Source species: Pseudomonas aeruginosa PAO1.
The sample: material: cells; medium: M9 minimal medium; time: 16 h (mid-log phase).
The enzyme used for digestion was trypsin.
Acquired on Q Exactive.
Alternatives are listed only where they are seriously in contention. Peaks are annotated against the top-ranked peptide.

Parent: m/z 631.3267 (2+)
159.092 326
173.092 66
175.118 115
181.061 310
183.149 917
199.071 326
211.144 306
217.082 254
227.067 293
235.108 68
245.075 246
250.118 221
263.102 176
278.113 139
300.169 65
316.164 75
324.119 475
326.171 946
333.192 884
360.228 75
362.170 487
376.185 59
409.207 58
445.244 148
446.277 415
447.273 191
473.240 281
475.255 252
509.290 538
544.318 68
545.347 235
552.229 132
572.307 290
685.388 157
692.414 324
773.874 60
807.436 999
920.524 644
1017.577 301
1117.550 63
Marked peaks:
ion	m/z
y2 +WK	333.192
y3 +L	446.277
y4 +V	545.347
y5 +F	692.414
y6 +D	807.436
y7 +L	920.524
y8 +P	1017.577
y8²⁺	509.290
b2 +ED	245.075
y2-NH3	316.164
b2-H2O	227.067
b3-H2O	324.119
b5-H2O	552.229
a2	217.082
int PL-CO	183.149
int PL	211.144
int DF-CO	235.108
int DF	263.102
int LW	300.169
int DPL	326.171
int FVL	360.228
int DFV	362.170
int LDF	376.185
int PLDF	473.240
int LDFV	475.255
int PLDFV	572.307
int PLDFVL	685.388
immonium W	159.092
Top hit: EDPLDFVLWK (prob. 99%)
Mods: none; Molecular formula: C61H88N12O17; Calculated mass: 1260.6390 Da; Error: -0.2 ppm; Backbone bonds with an ion: 7 of 9; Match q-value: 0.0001; Protein match: Cysteine--tRNA ligase (cysS, Q9I2U7); Location: 176-185; Precursor neutral mass: 1260.639 Da; Order not shown by the fragments: E1-D2, W9-K10